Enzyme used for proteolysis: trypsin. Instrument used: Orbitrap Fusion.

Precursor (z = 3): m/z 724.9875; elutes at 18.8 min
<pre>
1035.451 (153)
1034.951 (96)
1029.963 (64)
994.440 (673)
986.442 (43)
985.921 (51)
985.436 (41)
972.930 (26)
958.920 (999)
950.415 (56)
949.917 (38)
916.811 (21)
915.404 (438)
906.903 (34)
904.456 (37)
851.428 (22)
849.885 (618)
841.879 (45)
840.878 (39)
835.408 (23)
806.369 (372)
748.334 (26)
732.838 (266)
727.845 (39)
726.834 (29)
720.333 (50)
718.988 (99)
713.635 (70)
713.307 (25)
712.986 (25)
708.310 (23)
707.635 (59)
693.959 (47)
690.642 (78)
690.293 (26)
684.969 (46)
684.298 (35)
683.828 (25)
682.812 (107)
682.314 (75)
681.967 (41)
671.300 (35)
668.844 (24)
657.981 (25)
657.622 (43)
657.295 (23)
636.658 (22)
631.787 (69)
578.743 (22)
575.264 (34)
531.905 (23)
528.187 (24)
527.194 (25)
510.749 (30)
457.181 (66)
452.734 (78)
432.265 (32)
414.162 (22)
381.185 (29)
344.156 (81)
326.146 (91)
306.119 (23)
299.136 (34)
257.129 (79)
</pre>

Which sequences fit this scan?
NAASMSFTTNEDTGANETRR (very high, 99%)

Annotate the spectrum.
432.27 = y_3 +TRR | 904.46 = y_8 | 452.73 = y_8^2 | 631.79 = y_11^2 +NED | 682.31 = y_12^2 +T | 732.84 = y_13^2 +T | 806.37 = y_14^2 +F | 849.89 = y_15^2 +S | 915.40 = y_16^2 +M | 958.92 = y_17^2 +S | 994.44 = y_18^2 +A | 1029.96 = y_19^2 +A | 344.16 = b_4 | 840.88 = y_15-18^2 | 906.90 = y_16-17^2 | 949.92 = y_17-18^2 | 950.42 = y_17-17^2 | 985.44 = y_18-18^2 | 985.92 = y_18-17^2 | 326.15 = b_4-18 | 457.18 = b_5-18 | 718.99 = p-18^3 | 682.81 = y_12^2 13C

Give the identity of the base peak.
At m/z 958.920 the ion is y_17^2, which denotes the last 17 residues (SMSFTTNEDTGANETRR), charge 2+.

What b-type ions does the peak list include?
b4.

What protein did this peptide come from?
TonB-dependent Receptor Plug Domain (SAMN02927916_3797, A0ABY0M0I7, Flavobacterium anhuiense), residues 837 to 856; it is shared, with other genes numbering 1.

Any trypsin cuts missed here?
Number missed: 1, directly after R19.